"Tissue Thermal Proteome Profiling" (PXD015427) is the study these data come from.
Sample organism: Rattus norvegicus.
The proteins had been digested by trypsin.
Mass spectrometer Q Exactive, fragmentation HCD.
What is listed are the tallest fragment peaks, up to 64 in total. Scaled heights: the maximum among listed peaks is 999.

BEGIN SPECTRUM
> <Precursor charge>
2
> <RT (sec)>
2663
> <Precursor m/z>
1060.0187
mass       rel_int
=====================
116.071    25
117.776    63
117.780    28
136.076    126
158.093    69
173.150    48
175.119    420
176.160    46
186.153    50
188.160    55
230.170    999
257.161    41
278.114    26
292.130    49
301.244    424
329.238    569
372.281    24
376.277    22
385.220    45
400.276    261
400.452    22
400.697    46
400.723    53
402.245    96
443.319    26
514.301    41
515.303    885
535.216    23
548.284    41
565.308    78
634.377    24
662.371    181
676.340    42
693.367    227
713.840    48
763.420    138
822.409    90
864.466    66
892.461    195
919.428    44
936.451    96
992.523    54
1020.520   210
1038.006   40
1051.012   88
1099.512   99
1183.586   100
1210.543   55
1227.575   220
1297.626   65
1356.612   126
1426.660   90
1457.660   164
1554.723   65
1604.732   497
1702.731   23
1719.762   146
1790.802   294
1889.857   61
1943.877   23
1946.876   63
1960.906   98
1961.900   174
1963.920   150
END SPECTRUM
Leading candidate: (tmt)-VADFTEQYNEQYGAVR [99%]
Modifications: a TMT 6/10/11-plex tag on the N-terminus
Formula: C91[13C]4H140N23[15N]O31
Calculated mass: 2118.0221 Da
Intensity explained: 86%
Bonds covered: 13 of 15
Protein match: RNA-binding protein 4B (Rbm4b, Q64LC9)
Position in protein: 183-198
Organism: Rattus norvegicus
Observed mass: 2118.023 Da
Stretches of unproven order: G13-V15
Peak assignments:
175.119 y1
402.245 y4
565.308 y5
693.367 y6
822.409 y7
936.451 y8
1099.512 y9
1227.575 y10
1356.612 y11
1457.660 y12
1604.732 y13
1719.762 y14
1790.802 y15
329.238 b1
400.276 b2
515.303 b3
662.371 b4
763.420 b5
892.461 b6
1020.520 b7
1183.586 b8
1297.626 b9
1426.660 b10
1554.723 b11
158.093 y1-NH3
257.161 y2-NH3
385.220 y4-NH3
548.284 y5-NH3
676.340 y6-NH3
919.428 y8-NH3
1210.543 y10-NH3
1702.731 y14-NH3
301.244 a1
372.281 a2
634.377 a4
864.466 a6
992.523 a7
1051.012 p-H2O 2+
278.114 YN internal
292.130 QY internal
535.216 EQYN internal
136.076 Y immonium
230.170 intact tag